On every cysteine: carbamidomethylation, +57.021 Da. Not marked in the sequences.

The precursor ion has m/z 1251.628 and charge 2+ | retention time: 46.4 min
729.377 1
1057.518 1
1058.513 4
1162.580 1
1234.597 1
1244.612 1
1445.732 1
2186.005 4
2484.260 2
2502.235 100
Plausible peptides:
1. GGTVSDVLDNVPSVSVDSEGNVSLR, probability 0.60
Observed mass: 2501.241 Da
Interpreted peaks: parent+ 2502.235, y10-NH3+ 1058.513, y14+ 1445.732, b11+ 1057.518, b8+ 729.377, y12-NH3+ 1244.612, y11+ 1162.580

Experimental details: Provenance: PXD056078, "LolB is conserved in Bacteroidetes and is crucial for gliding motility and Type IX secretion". This sample is of Flavobacterium johnsoniae origin. Proteolytic enzyme: trypsin. Acquired on timsTOF Pro.